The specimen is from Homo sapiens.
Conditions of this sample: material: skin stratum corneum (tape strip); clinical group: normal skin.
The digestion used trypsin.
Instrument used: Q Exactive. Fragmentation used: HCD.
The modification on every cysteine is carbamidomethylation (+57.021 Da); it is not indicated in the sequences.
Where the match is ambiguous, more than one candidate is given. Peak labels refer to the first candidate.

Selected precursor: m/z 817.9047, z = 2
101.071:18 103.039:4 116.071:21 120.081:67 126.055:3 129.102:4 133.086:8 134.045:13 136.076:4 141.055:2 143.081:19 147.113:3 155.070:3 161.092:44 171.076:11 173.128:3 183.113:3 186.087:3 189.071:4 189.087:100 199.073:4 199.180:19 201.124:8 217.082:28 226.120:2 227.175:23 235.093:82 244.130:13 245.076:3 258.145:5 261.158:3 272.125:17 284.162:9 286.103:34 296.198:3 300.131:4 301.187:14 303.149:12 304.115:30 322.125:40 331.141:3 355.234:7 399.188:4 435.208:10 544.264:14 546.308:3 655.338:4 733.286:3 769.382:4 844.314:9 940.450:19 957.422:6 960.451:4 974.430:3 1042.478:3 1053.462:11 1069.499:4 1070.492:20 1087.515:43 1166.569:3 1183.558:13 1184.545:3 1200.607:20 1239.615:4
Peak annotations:
m/z 134.045: y1+
m/z 235.093: y2+
m/z 322.125: y3+
m/z 435.208: y4+
m/z 227.175: b2+
m/z 355.234: b3+
m/z 655.338: b6+
m/z 769.382: b7+
m/z 940.450: b9+
m/z 1087.515: b10+
m/z 1200.607: b11+
m/z 217.082: y2-H2O+
m/z 304.115: y3-H2O+
m/z 1069.499: b10-H2O+
m/z 1070.492: b10-NH3+
m/z 1183.558: b11-NH3+
m/z 199.180: a2+
m/z 161.092: int ST-CO
m/z 171.076: int ST-H2O
m/z 173.128: int IS-CO
m/z 183.113: int IS-H2O
m/z 186.087: int QG
m/z 189.087: int ST
m/z 201.124: int IS
m/z 261.158: int FI
m/z 300.131: int QGN
m/z 101.071: imm. Q
m/z 120.081: imm. F
Proposed peptide: ILQGNENGNFIISTD
Estimated probability: 0.99
Modifications: none; Share of listed intensity explained: 71%; Cleavages seen: 10 of 14; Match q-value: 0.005; Precursor neutral mass: 1633.795 Da